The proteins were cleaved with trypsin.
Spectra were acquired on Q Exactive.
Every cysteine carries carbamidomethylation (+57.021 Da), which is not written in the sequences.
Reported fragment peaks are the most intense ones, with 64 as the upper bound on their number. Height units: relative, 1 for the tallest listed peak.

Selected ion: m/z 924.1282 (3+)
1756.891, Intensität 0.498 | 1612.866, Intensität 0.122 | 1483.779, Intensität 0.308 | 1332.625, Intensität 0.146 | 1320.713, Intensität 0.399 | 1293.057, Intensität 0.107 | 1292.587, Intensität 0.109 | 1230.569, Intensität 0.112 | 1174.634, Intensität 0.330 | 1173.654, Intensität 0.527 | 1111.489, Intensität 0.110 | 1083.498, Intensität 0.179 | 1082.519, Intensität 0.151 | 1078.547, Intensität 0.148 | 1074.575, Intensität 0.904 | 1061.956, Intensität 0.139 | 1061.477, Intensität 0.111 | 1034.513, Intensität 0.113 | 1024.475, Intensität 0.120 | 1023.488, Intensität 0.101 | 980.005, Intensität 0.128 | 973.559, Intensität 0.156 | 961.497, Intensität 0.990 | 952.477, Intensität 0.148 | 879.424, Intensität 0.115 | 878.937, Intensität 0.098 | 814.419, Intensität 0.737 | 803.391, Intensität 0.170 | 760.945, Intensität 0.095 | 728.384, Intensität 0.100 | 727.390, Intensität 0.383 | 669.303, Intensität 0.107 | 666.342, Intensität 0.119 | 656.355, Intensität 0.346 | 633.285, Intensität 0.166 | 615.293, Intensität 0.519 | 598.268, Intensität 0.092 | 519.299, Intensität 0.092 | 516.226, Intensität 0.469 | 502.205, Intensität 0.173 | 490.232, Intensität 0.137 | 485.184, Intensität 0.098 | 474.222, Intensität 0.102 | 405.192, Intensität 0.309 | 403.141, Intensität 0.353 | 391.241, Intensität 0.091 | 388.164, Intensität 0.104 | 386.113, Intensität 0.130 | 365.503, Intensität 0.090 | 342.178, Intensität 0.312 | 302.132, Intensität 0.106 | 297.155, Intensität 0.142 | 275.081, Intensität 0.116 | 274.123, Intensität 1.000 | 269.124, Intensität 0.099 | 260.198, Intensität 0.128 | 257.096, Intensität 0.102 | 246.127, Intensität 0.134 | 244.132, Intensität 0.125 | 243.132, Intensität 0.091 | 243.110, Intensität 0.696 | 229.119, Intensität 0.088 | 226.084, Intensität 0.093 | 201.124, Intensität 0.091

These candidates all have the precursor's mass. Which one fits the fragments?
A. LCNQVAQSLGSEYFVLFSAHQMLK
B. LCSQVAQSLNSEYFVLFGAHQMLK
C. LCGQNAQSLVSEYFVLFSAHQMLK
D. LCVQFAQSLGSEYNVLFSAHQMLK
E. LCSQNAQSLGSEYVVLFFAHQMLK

A, namely LCNQVAQSLGSEYFVLFSAHQMLK. In terms of matched b and y ions, the counts are 18 for A, 6 for B, 12 for C, 10 for D and 6 for E.

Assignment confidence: 99%
Interpreted peaks: internal SL (201.124), internal NQ (243.110), a2 (246.127), y2 (260.198), b2 (274.123), internal CN (275.081), internal NQV (342.178), b3 (388.164), y3 (391.241), internal CNQ (403.141), internal CNQV (502.205), b4 (516.226), y4 (519.299), b5-NH3 (598.268), b5 (615.293), y5 (656.355), b6-NH3 (669.303), y6 (727.390), y7 (814.419), y15 2+ (878.937), y8 (961.497), y18-NH3 2+ (1034.513), y9 (1074.575), y19 2+ (1078.547), y10 (1173.654), y11 (1320.713), y12 (1483.779), y15 (1756.891)